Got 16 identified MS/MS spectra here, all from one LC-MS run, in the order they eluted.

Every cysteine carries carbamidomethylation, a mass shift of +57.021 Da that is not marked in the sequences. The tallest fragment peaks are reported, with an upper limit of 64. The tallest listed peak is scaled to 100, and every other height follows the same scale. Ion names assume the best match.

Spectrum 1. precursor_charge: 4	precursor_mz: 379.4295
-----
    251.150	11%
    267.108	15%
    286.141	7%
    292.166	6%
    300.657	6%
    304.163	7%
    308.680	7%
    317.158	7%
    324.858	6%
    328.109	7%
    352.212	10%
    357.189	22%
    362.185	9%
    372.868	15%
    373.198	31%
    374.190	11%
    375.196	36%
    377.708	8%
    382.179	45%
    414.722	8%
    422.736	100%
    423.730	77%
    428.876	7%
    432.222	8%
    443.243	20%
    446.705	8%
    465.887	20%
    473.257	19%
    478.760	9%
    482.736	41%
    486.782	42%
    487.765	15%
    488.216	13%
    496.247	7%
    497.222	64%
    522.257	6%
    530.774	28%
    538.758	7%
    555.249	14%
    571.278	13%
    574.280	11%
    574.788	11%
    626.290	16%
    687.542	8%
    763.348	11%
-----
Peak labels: y3-18 (357.19), b7-18(2+) (373.20), y3 (375.20), y11(3+) (428.88), b9-18(2+) (488.22), b9(2+) (497.22), y4 (522.26), y9(2+) (538.76), y10(2+) (574.28)
What it could be:
  TEHAARPDDFEAR 0.90

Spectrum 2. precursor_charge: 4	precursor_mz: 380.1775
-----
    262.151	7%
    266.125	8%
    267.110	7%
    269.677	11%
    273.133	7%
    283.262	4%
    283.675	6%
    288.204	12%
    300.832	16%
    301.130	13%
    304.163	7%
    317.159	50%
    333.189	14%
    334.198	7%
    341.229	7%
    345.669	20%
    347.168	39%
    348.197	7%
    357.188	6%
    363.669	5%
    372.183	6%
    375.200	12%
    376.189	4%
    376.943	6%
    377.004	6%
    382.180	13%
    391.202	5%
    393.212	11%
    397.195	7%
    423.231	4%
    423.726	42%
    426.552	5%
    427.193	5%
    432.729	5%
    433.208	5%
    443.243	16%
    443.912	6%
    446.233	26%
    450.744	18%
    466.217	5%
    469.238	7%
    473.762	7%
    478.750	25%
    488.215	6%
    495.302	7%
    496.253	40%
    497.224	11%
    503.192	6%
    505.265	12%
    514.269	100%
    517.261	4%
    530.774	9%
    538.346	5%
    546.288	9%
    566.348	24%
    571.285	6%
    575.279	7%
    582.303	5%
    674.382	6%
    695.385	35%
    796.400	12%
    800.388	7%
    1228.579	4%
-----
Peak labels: a2 (273.13), y7(3+) (300.83), b2 (301.13), y2 (304.16), y6-18(2+) (393.21), y3 (433.21), y7(2+) (450.74), b4 (503.19), y4 (546.29), y5 (674.38)
What it could be:
  YHSDDPEKLEER 0.90

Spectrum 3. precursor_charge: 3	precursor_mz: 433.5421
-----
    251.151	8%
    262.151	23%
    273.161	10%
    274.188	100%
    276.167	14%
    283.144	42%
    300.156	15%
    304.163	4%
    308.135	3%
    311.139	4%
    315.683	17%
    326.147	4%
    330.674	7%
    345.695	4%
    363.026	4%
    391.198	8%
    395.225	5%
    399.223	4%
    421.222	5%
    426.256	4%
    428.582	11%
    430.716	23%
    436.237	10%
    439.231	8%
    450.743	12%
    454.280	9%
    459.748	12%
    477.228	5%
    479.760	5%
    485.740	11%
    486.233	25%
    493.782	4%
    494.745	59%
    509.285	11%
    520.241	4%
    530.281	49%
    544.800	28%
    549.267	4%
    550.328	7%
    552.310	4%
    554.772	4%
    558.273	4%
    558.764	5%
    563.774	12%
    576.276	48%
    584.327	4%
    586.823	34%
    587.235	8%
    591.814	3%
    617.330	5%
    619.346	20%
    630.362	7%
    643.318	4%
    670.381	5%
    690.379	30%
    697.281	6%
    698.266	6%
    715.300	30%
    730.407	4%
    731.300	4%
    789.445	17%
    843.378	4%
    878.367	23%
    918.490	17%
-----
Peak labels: y4(2+) (273.16), y2 (274.19), a2 (283.14), b2 (311.14), y5(2+) (330.67), y7(2+) (430.72), y8-18(2+) (485.74), y8-17(2+) (486.23), y8(2+) (494.75), y9(2+) (576.28), y5-17 (643.32)
What it could be:
  FYQAEDRDVR 0.99

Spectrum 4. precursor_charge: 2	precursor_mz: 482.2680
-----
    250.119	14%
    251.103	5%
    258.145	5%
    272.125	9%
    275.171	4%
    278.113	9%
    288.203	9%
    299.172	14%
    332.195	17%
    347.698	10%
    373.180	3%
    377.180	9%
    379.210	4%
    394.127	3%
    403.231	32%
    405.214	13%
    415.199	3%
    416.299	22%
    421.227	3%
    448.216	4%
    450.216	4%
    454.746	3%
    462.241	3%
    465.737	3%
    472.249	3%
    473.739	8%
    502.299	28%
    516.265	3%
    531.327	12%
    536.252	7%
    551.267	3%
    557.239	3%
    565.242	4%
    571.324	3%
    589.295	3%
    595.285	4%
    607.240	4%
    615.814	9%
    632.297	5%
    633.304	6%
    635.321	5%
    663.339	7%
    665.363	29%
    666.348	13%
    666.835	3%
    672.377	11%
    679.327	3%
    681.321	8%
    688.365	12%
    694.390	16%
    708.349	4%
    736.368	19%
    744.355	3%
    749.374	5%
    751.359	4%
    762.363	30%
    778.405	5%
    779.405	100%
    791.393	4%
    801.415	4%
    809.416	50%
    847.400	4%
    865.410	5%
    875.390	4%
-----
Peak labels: y2-17 (258.15), y2 (275.17), b3 (299.17), y3 (332.20), NYV internal (377.18), y4 (403.23), NYVA internal (448.22), y5 (502.30), y6 (665.36), y7 (779.41)
What it could be:
  AINYVAGQK 0.99

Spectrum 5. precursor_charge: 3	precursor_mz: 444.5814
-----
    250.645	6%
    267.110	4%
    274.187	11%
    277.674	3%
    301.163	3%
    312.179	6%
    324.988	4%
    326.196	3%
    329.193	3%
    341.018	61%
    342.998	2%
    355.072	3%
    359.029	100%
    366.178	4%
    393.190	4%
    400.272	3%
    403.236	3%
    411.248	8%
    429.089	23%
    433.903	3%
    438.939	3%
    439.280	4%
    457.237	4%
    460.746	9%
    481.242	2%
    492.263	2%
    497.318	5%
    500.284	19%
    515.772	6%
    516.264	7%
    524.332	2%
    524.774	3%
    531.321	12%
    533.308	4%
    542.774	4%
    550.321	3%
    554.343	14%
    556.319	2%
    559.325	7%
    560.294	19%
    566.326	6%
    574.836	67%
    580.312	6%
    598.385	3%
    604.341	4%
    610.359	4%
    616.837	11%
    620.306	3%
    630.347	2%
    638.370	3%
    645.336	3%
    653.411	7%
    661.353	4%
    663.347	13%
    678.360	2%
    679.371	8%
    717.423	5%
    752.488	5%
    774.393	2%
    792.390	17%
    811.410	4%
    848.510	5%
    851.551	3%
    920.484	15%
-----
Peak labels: y4(2+) (250.65), y2 (274.19), b6-18(2+) (326.20), AQKE internal (457.24), y7(2+) (460.75), y4 (500.28), y8-18(2+) (515.77), y8-17(2+) (516.26), y8(2+) (524.77), y9(2+) (560.29), y10(2+) (616.84), y5-18 (645.34), y5 (663.35), y6 (792.39), y7 (920.48)
What it could be:
  VLAQKEYPEVR 0.99
Likely also present: TLEHVVVGPPRK (3+, m/z 444.60): b4 (481.24), y4 (497.32), y5 (554.34), b5 (580.31), y6 (653.41), y8 (851.55)

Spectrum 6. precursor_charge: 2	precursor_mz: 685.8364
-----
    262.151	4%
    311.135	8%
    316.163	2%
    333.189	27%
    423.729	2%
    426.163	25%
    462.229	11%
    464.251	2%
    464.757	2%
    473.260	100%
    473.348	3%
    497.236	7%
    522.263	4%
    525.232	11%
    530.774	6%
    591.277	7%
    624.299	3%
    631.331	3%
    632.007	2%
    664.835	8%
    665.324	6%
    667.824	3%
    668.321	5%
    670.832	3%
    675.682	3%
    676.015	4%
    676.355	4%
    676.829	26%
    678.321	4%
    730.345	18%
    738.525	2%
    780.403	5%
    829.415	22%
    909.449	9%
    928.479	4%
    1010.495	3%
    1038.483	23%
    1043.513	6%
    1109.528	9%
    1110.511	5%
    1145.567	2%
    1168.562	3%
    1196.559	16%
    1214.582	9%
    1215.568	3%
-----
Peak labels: y2 (262.15), b3 (311.14), y3-17 (316.16), y3 (333.19), y7(2+) (423.73), b4 (426.16), y4 (462.23), y8-18(2+) (464.25), y8-18(2+) 13C (464.76), y8(2+) (473.26), a5 (497.24), y9-17(2+) (522.26), b5 (525.23), y9(2+) (530.77), y5 (591.28), b6 (624.30), precursor-18(2+) (676.83), y6-17 (730.35), b7 (780.40), y7-17 (829.42), b8 (909.45), y8-17 (928.48), a9 (1010.50), b9 (1038.48), y9-17 (1043.51), b10 (1109.53), a11 (1168.56), b11 (1196.56)
What it could be:
  [Gln->pyro-Glu]-QAQDVVREEASR 0.99

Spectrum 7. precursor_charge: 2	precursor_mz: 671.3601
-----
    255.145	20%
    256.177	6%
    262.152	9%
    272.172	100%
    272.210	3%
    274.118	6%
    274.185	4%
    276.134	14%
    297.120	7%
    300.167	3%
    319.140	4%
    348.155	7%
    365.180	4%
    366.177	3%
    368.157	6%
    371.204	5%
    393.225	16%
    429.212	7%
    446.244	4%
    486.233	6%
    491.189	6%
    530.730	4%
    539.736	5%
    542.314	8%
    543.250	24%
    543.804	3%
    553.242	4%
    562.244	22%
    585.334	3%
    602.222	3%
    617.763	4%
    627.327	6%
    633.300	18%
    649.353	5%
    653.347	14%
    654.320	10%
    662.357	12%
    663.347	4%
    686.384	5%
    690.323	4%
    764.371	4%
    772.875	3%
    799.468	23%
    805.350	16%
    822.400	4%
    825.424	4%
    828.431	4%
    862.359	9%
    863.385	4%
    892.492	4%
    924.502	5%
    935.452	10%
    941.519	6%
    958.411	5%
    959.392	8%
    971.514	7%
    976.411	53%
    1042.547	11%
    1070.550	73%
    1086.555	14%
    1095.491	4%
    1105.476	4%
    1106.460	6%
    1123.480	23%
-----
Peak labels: y2-17 (255.15), b2 (256.18), y2 (272.17), b3 (371.20), b5 (543.25), y5 (585.33), precursor-18(2+) (662.36), y6 (686.38), y7 (799.47), b8 (828.43), b9 (941.52), y9 (971.51), a10 (1042.55), b10 (1070.55), y10 (1086.56)
What it could be:
  VRDGDLTALEPR 0.99

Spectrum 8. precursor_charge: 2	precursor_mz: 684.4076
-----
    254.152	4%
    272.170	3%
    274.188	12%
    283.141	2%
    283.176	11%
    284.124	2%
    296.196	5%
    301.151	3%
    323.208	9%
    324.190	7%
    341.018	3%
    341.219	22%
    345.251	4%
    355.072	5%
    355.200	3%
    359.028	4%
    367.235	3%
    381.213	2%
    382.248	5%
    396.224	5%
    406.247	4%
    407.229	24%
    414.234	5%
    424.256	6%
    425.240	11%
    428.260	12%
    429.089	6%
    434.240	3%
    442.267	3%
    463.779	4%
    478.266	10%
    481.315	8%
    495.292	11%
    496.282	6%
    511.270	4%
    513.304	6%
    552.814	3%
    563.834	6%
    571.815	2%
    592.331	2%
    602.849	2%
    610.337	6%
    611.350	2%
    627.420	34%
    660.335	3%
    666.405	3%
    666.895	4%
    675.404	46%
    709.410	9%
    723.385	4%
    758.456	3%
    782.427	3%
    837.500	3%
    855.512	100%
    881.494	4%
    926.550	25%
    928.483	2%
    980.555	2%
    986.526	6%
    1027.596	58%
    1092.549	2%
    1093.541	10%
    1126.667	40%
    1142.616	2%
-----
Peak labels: PGK internal (283.18), b3-18 (323.21), b3-17 (324.19), b3 (341.22), y3 (345.25), PGKV internal (382.25), b4-18 (424.26), b4-17 (425.24), y8(2+) (428.26), b4 (442.27), y9(2+) (463.78), PGKVV internal (481.32), b5-18 (495.29), b5-17 (496.28), PMPGK internal (511.27), b5 (513.30), b11-18(2+) (552.81), y11(2+) (563.83), PMPGKV internal (610.34), b12(2+) (611.35), y6 (627.42), precursor-18(2+) (675.40), b7-18 (723.39), y7 (758.46), y8 (855.51), y9 (926.55), y10 (1027.60), y11 (1126.67)
What it could be:
  QLVTAPMPGKVVK 0.99

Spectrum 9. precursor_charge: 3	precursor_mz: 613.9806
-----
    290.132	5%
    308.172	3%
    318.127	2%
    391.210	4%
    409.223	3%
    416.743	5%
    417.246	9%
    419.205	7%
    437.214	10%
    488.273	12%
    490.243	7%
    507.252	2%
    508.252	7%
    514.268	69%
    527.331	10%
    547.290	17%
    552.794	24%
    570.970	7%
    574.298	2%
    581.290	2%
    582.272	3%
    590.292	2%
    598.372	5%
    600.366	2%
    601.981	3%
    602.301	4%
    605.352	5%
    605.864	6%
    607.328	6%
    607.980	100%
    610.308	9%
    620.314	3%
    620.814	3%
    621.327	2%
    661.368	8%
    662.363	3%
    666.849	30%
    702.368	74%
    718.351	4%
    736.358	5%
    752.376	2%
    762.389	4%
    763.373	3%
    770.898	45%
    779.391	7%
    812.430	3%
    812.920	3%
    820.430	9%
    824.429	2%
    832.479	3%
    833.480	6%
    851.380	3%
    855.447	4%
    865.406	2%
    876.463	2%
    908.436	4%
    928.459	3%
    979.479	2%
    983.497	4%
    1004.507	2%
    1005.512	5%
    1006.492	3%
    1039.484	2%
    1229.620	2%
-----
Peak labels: AVH internal (308.17), y3 (417.25), b4-18 (419.21), b4 (437.21), y8(2+) (488.27), b5-18 (490.24), b5 (508.25), y13(3+) (514.27), y4-17 (547.29), y9(2+) (552.79), y15(3+) (570.97), b11-18(2+) (581.29), b11(2+) (590.29), precursor-18(3+) (607.98), y10(2+) (610.31), y5 (661.37), y11(2+) (666.85), y12(2+) (702.37), b7-18 (718.35), b7 (736.36), y13-17(2+) (762.39), y13(2+) (770.90), y14(2+) (820.43), b8 (865.41)
What it could be:
  EAVHALDEASRPFIER 0.99

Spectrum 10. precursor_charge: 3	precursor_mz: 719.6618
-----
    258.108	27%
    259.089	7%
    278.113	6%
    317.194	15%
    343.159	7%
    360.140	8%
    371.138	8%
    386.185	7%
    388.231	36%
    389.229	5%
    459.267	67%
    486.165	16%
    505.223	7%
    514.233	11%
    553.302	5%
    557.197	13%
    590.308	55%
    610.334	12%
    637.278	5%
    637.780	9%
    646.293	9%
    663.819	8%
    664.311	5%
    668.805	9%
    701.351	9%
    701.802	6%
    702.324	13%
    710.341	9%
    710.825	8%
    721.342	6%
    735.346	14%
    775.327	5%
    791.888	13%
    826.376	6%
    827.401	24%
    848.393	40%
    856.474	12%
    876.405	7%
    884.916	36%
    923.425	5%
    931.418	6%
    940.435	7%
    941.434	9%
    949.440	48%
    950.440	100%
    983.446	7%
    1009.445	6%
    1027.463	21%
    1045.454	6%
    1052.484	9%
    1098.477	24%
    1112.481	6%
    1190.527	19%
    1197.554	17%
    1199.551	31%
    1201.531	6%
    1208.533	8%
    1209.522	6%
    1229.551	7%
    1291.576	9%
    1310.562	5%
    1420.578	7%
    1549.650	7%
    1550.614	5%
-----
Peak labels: b2 (258.11), y3 (317.19), TEE internal (360.14), b3-18 (371.14), y4 (388.23), y5 (459.27), b4-18 (486.17), b9-18(2+) (514.23), b5-18 (557.20), y6 (590.31), b11-18(2+) (646.29), y7-17 (702.32), y13(2+) (735.35), b13-18(2+) (775.33), y14(2+) (791.89), y15(2+) (827.40), y8 (848.39), y16-17(2+) (876.41), y16(2+) (884.92), y9-18 (931.42), b8-18 (940.44), y17-18(2+) (941.43), y9 (949.44), y17(2+) (950.44), b9-18 (1027.46), b10-18 (1190.53), y11 (1199.55), b10 (1208.53), b11-18 (1291.58), b13-18 (1549.65)
What it could be:
  EQMDALRNSYTEEMAAAAR 0.99

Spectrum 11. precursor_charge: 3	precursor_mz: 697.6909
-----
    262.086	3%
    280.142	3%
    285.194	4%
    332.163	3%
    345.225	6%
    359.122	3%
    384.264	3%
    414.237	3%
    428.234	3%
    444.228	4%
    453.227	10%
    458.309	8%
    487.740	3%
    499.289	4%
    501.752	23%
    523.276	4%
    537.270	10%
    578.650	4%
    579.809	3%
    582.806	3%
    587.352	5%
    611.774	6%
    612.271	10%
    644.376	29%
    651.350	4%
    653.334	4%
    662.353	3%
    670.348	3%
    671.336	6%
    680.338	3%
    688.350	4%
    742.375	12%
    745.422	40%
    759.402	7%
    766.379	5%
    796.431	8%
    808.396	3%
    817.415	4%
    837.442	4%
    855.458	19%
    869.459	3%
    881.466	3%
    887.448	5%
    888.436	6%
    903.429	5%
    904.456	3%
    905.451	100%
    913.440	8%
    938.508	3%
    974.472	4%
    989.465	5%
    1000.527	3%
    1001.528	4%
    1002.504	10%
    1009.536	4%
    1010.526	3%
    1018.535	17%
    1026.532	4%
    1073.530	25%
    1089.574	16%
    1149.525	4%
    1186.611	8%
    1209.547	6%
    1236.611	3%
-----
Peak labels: CT internal (262.09), b3 (285.19), AIM[Oxidation] internal (332.16), y3 (345.23), DGDA internal (359.12), b4 (384.26), b9(2+) (428.23), y8-18(2+) (444.23), y8(2+) (453.23), y4 (458.31), b5 (499.29), b10(2+) (501.75), b11(2+) (537.27), y5 (587.35), y6 (644.38), b7 (671.34), b8 (742.38), y7 (745.42), b9-18 (837.44), b9 (855.46), y8-18 (887.45), y8 (905.45), y9-18 (1000.53), b11-64 (1009.54), y9 (1018.54), b11 (1073.53), y10 (1089.57), b12 (1186.61), y11 (1236.61)
What it could be:
  GKVVDGDAIM[Oxidation]AICTGELVAR 0.99

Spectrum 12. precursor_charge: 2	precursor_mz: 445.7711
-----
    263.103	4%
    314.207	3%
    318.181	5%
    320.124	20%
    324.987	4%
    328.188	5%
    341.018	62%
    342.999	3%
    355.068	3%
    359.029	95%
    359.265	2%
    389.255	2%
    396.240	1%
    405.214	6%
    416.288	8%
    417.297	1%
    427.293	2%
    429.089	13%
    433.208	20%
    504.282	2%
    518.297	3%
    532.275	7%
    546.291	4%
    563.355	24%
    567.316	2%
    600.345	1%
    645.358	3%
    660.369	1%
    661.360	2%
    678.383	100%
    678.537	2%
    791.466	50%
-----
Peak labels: DF internal (263.10), FGL internal (318.18), DFG internal (320.12), b3 (328.19), y3 (359.27), y7(2+) (396.24), y4 (416.29), LDFG internal (433.21), a5 (504.28), b5 (532.28), y5 (563.36), b6 (645.36), y6-18 (660.37), y6-17 (661.36), y6 (678.38), y7 (791.47)
What it could be:
  VLDFGLVK 0.99

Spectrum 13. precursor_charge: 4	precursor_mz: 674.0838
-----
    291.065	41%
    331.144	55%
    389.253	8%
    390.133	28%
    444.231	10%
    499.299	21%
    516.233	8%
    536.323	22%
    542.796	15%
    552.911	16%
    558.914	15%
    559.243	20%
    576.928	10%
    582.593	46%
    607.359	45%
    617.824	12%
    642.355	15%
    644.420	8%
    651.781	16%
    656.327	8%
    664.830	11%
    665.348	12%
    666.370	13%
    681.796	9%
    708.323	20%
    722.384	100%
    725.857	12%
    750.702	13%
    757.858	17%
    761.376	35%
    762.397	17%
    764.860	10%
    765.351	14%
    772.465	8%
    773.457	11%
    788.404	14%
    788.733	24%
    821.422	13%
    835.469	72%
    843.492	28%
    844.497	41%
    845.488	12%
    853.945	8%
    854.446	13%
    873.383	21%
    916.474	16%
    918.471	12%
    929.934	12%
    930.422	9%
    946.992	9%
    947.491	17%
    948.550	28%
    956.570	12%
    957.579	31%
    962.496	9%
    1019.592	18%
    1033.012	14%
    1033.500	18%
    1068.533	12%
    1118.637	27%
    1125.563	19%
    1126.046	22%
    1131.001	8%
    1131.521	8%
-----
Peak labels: b3 (331.14), y3 (389.25), b4 (444.23), b15(3+) (516.23), y4 (536.32), b16(3+) (558.91), b17(3+) (582.59), y5 (607.36), y12(2+) (666.37), b13(2+) (681.80), y6 (722.38), y21(3+) (750.70), y22(3+) (788.40), y22(3+) 13C (788.73), y23(3+) (821.42), y7 (835.47), b17(2+) (873.38), y16(2+) (918.47), b18(2+) (929.93), y17(2+) (946.99), y17(2+) 13C (947.49), y8 (948.55), y9 (1019.59), y19(2+) (1033.01), y20(2+) (1068.53), y21(2+) (1125.56)
What it could be:
  CAVINAGDGTHEHPSQALLDAFTLR 0.99

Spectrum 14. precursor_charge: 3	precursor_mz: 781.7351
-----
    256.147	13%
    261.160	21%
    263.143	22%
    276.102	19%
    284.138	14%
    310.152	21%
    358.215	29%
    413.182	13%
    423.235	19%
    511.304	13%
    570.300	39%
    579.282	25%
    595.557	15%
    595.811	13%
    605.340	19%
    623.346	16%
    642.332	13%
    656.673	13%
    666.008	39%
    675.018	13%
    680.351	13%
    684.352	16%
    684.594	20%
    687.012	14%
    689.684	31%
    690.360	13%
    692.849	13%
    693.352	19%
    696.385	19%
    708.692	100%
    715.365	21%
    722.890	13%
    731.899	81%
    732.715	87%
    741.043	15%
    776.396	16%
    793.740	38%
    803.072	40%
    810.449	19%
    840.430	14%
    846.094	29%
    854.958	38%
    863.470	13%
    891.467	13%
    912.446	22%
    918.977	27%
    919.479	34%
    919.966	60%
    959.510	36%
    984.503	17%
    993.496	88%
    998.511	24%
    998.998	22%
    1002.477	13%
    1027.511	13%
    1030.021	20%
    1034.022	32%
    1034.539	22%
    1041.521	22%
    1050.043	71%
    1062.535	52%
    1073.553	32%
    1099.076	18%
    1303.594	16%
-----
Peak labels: b3 (358.22), b12(2+) (692.85), b12(2+) 13C (693.35), y19(3+) (732.72), a8 (863.47), b8 (891.47), y16(2+) (919.97), y8 (959.51), y17-18(2+) (984.50), y17(2+) (993.50), y18-17(2+) (1041.52), y18(2+) (1050.04), y9 (1073.55)
What it could be:
  FPLFGDLTEHLNPDEKELTK 0.90

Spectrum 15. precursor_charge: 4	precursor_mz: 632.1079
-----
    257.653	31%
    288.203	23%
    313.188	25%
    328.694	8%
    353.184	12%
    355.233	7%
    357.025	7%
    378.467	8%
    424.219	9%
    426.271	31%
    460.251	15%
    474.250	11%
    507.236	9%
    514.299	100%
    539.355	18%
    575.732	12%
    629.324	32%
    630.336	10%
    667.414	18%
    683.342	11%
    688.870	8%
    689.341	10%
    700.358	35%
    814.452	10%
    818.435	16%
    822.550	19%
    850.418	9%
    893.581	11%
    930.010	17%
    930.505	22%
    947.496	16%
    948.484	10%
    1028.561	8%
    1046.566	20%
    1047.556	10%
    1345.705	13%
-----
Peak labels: y4(2+) (257.65), y2 (288.20), b3 (313.19), LQL internal (355.23), b4 (426.27), y4 (514.30), b5 (539.36), y5 (629.32), b6 (667.41), y6-17 (683.34), y6 (700.36), y17(2+) (930.01), y17(2+) 13C (930.51)
What it could be:
  ALQLLQPLGQVHTVDVLADPEIR 0.90

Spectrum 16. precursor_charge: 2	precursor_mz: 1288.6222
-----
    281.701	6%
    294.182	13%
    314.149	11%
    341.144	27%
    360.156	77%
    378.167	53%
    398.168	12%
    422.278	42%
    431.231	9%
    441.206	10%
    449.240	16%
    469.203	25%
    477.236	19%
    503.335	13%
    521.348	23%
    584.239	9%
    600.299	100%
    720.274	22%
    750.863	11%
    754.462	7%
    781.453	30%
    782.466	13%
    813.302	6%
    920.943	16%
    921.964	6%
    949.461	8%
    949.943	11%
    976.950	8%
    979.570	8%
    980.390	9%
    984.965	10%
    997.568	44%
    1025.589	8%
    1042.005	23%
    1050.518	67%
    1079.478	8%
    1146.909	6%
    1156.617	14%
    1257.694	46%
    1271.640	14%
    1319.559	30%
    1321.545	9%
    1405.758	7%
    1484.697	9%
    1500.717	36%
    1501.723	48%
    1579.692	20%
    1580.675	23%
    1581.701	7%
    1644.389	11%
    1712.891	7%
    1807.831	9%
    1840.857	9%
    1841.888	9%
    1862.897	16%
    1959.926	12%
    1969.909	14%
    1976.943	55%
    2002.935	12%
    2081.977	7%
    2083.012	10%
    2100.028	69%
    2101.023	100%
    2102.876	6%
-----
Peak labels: VPP internal (294.18), PNE internal (341.14), b3-18 (360.16), b3 (378.17), PNEG internal (398.17), PPVK internal (422.28), a4 (449.24), PNEGA internal (469.20), b4 (477.24), PPVKV internal (521.35), y6 (600.30), b9-18 (979.57), b9 (997.57), y19-17(2+) (1042.01), y19(2+) (1050.52), b11 (1257.69), y12 (1319.56), y14 (1579.69), b17-17 (1959.93), b17 (1976.94), y18 (2002.94), y19-18 (2081.98), y19-17 (2083.01), y19 (2100.03), y19 13C (2101.02)
What it could be:
  ETFVPPVKVPYPFMDNDPNEGAI 0.90

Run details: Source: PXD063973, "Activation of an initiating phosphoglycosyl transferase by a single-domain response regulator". Organism(s): Myxococcus xanthus DK 1622. Sample details: strain: DK1622 background; material: cells. Protein cleavage by trypsin. Instrument = Orbitrap Exploris 480; fragmentation = HCD.